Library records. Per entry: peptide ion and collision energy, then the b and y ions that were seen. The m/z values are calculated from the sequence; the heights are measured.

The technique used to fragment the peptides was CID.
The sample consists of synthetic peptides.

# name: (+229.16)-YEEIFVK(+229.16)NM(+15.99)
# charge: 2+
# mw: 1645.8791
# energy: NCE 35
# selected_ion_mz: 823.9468
	393.234   23 = b1
	522.276   31 = b2
	563.312   15 = y7(2+)
	637.354   23 = y3
	651.319   62 = b3
	684.402   62 = b7(2+)
	736.422   31 = y4
	741.424   100 = b8(2+)
	764.403   54 = b4
	883.491   38 = y5
	911.471   38 = b5
	996.575   23 = y6
	1010.540   38 = b6
	1125.618   23 = y7
	1254.660   23 = y8

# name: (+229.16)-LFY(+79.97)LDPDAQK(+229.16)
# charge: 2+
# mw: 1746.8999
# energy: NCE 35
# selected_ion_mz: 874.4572
	343.254   8 = b1
	376.276   9 = y1
	490.323   5 = b2
	504.334   3 = y2
	575.371   38 = y3
	690.398   2 = y4
	703.334   1 = y9(2+)
	733.352   5 = b3
	787.451   96 = y5
	846.436   21 = b4
	902.478   5 = y6
	961.463   100 = b5
	1015.562   4 = y7
	1173.543   25 = b7
	1244.580   2 = b8
	1258.592   2 = y8
	1372.639   4 = b9
	1405.660   7 = y9

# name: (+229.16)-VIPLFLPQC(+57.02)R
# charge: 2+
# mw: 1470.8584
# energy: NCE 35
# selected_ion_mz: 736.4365
	329.239   39 = b1
	442.323   44 = b2
	560.261   11 = y4
	572.321   1 = y9(2+)
	652.460   4 = b4
	673.345   6 = y5
	799.528   10 = b5
	820.413   6 = y6
	912.612   18 = b6
	933.497   3 = y7
	1030.550   100 = y8
	1137.723   1 = b8
	1143.634   26 = y9
	1297.754   1 = b9

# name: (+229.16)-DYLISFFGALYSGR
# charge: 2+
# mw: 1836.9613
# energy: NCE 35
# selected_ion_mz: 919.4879
	319.172   2 = y3
	345.197   29 = b1
	482.236   4 = y4
	508.260   42 = b2
	509.261   10 = y9(2+)
	552.777   1 = y10(2+)
	595.320   8 = y5
	609.319   3 = y11(2+)
	621.345   72 = b3
	666.357   4 = y6
	723.378   29 = y7
	734.429   55 = b4
	747.393   2 = y13(2+)
	821.461   35 = b5
	870.447   54 = y8
	968.529   21 = b6
	1017.515   46 = y9
	1104.547   100 = y10
	1115.597   16 = b7
	1172.619   9 = b8
	1217.631   55 = y11
	1243.656   17 = b9
	1330.715   32 = y12
	1356.740   11 = b10
	1493.779   41 = y13
	1519.803   5 = b11
	1606.835   1 = b12
	1663.857   8 = b13

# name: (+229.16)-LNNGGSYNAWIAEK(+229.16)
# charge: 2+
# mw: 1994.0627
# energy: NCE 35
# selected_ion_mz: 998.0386
	343.254   17 = b1
	376.276   57 = y1
	457.297   23 = b2
	505.318   3 = y2
	571.340   5 = b3
	576.355   25 = y3
	628.362   2 = b4
	655.851   5 = y9(2+)
	684.361   2 = y10(2+)
	685.383   17 = b5
	689.440   4 = y4
	712.872   67 = y11(2+)
	769.894   14 = y12(2+)
	772.415   4 = b6
	826.915   18 = y13(2+)
	875.519   12 = y5
	935.478   100 = b7
	946.556   8 = y6
	1049.521   14 = b8
	1060.599   35 = y7
	1120.558   2 = b9
	1223.662   3 = y8
	1306.638   2 = b10
	1310.694   23 = y9
	1367.716   2 = y10
	1419.722   12 = b11
	1424.737   23 = y11
	1490.759   3 = b12
	1538.780   25 = y12
	1619.802   17 = b13
	1652.823   12 = y13

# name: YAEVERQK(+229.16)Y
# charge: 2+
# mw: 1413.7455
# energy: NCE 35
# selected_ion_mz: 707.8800
	235.108   7 = b2
	364.150   13 = b3
	374.685   3 = b6(2+)
	412.253   67 = y4(2+)
	438.714   3 = b7(2+)
	463.219   4 = b4
	476.774   5 = y5(2+)
	526.309   82 = y6(2+)
	539.339   30 = y2
	590.830   20 = y7(2+)
	592.261   4 = b5
	617.343   51 = b8(2+)
	626.348   100 = y8(2+)
	667.398   51 = y3
	748.362   16 = b6
	823.499   5 = y4
	876.421   5 = b7
	952.541   5 = y5
	1051.610   5 = y6
	1180.652   3 = y7

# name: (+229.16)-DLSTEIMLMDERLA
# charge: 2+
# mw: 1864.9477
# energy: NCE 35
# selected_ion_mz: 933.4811
	345.197   22 = b1
	359.240   16 = y3
	458.281   11 = b2
	488.283   100 = y4
	489.741   30 = y8(2+)
	545.313   13 = b3
	546.283   5 = y9(2+)
	603.310   11 = y5
	610.804   2 = y10(2+)
	646.361   11 = b4
	704.844   2 = y12(2+)
	734.350   11 = y6
	761.386   2 = y13(2+)
	775.404   48 = b5
	832.415   70 = b12(2+)
	847.434   20 = y7
	888.488   64 = b6
	978.475   17 = y8
	1019.528   41 = b7
	1091.559   22 = y9
	1132.612   30 = b8
	1220.601   8 = y10
	1263.653   10 = b9
	1321.649   10 = y11
	1378.680   78 = b10
	1408.681   17 = y12
	1507.722   6 = b11
	1521.765   14 = y13

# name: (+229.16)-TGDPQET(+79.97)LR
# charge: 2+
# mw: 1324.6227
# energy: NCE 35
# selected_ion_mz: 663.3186
	288.203   15 = y2
	469.217   1 = y3
	503.266   100 = b3
	600.319   1 = b4
	726.318   16 = y5
	728.378   2 = b5
	823.371   52 = y6
	857.420   4 = b6

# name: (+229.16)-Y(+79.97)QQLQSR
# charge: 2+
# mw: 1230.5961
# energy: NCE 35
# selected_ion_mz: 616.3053
	175.119   6 = y1
	262.151   36 = y2
	316.180   2 = y5(2+)
	380.209   2 = y6(2+)
	390.210   47 = y3
	473.200   25 = b1
	503.294   40 = y4
	601.258   44 = b2
	631.352   16 = y5
	729.317   69 = b3
	759.411   25 = y6
	842.401   99 = b4
	970.460   100 = b5
	1057.492   28 = b6